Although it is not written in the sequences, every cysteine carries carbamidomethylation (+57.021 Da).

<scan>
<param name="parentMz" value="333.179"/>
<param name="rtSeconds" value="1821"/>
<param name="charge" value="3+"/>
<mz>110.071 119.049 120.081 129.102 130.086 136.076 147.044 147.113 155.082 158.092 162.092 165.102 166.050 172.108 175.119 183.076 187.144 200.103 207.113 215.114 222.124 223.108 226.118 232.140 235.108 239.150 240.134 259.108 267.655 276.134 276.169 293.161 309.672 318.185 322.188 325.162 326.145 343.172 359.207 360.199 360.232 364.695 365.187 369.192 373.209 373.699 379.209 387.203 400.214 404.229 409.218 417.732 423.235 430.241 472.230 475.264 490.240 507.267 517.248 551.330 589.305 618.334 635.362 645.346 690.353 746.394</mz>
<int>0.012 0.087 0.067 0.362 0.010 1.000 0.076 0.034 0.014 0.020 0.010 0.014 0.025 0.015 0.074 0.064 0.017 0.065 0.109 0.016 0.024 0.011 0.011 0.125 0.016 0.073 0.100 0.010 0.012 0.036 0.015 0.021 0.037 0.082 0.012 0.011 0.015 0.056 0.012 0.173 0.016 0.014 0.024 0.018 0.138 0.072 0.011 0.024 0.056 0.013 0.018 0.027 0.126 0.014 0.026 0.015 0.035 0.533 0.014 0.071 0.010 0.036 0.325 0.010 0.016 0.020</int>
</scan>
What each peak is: 175.12 y1 +R, 232.14 y2 +G, 360.20 y3 +Q, 507.27 y4 +F, 635.36 y5 +K, 318.19 y5^2+, 417.73 y7^2+ +AQ, 235.11 b2 +YA, 158.09 y1-17, 215.11 y2-17, 343.17 y3-17, 490.24 y4-17, 618.33 y5-17, 309.67 y5-17^2+, 746.39 y6-17, 373.70 y6-17^2+, 409.22 y7-17^2+, 207.11 a2, 172.11 internal-AQ-28, 200.10 internal-AQ, 276.13 internal-FQ, 276.17 internal-KF, 404.23 internal-QKF, 475.26 internal-AQKF, 120.08 imm. F, 136.08 imm. Y
Proposed peptides: {"YAQKFQGR": "confident"}
Modified residues: none | Formula: C45H68N14O12 | Intensity explained: 65% | Observed mass: 996.515 Da | Order not shown by the fragments: none

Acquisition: Sampled organism(s): Homo sapiens. The sample: clinical group: histologically normal; time: adult; material: gallbladder; extract: basic reversed-phase peptide fractionation; method: basic reversed-phase fractionation, LTQ Orbitrap Elite; fraction: 01. Tandem mass spectra were obtained by HCD.